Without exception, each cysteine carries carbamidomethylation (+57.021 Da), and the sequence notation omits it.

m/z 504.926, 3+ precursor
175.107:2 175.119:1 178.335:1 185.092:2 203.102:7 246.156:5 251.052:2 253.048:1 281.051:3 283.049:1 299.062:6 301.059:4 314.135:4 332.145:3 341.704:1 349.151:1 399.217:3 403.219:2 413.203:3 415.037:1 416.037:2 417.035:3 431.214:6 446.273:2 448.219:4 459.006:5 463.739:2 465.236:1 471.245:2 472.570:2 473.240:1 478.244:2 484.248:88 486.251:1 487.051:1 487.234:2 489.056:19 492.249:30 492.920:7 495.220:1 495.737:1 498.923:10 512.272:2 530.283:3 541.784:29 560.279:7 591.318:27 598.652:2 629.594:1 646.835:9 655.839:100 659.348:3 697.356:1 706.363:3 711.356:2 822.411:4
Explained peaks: {"y(1) +R": 175.119, "y(4) +TGI": 446.273, "y(6)++ +HV": 341.704, "y(7)++ +D": 399.217, "y(8)++ +E": 463.739, "y(9)++ +G": 492.249, "y(10)++ +V": 541.784, "y(11)++ +V": 591.318, "y(12)++ +E": 655.839, "y(13)++ +T": 706.363, "y(13)+++": 471.245, "b(2) +TT": 203.102, "b(3) +E": 332.145, "b(4) +V": 431.214, "b(5) +V": 530.283, "y(12)-H2O++": 646.835, "y(13)-H2O++": 697.356, "b(2)-H2O": 185.092, "b(3)-H2O": 314.135, "b(4)-H2O": 413.203, "b(5)-H2O": 512.272, "a(2)": 175.107, "a(4)": 403.219, "parent-H2O+++": 498.923}
Hits:
* TTEVVGEDHVTGIR (0.99)
Molecular formula: C63H105N19O24; Calculated monoisotopic mass: 1511.7580 Da; Bonds covered: 10 of 13; Protein: Alkyl hydroperoxide reductase subunit F (ahpF, P66012); Protein positions: 404-417; Neutral mass: 1511.756 Da

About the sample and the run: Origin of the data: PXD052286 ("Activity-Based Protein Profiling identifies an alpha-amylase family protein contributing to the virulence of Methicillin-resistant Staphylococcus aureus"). The specimen is from Staphylococcus aureus. Recorded for this sample: strain: USA300 JE2; material: cells; medium: tryptic soy agar with 100 mM MgCl2; time: 24 h growth; extract: streptavidin enrichment of probe-labelled proteins. Digested with trypsin. Acquisition details: instrument LTQ Orbitrap, fragmentation CID.